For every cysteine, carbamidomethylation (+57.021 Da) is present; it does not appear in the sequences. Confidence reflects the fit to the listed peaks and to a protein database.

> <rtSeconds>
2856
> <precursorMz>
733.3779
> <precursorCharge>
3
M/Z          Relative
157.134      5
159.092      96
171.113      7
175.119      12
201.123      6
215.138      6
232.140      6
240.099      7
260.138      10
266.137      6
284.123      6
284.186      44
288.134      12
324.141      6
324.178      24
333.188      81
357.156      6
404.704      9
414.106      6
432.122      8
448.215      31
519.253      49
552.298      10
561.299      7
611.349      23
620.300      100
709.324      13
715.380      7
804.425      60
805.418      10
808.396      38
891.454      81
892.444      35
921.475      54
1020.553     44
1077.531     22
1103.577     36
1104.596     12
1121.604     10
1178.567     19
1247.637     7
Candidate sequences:
1. VASEGHQVLVTWSALTADTGR: 0.99
Modifications: none; Theoretical neutral mass: 2197.1127 Da; Mass error: -0.4 ppm; Intensity explained: 80%; Bond coverage: 14 of 20; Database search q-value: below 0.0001; From protein: Lipoprotein (MXAN_2183, Q1DAB7); Protein's organism: Myxococcus xanthus; Neutral mass: 2197.112 Da
Peak identities:
m/z 159.092: Imm-W
m/z 171.113: b2
m/z 175.119: y1
m/z 201.123: int VT
m/z 215.138: int LT
m/z 232.140: y2
m/z 260.138: int TW-CO
m/z 288.134: int TW
m/z 333.188: y3
m/z 404.704: b8(2+)
m/z 448.215: y4
m/z 519.253: y5
m/z 552.298: b11-H2O(2+)
m/z 561.299: b11(2+)
m/z 620.300: y6
m/z 709.324: b7
m/z 715.380: y7-H2O
m/z 804.425: y8
m/z 808.396: b8
m/z 891.454: y9
m/z 921.475: b9
m/z 1020.553: b10
m/z 1077.531: y10
m/z 1103.577: b11-H2O
m/z 1121.604: b11
m/z 1178.567: y11

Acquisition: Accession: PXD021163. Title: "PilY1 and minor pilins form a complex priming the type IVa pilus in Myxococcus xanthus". The sample under study is from Myxococcus xanthus DK 1622. The sample: strain: DK1622 derivative. Digestion protease: trypsin. Data acquired on Q Exactive.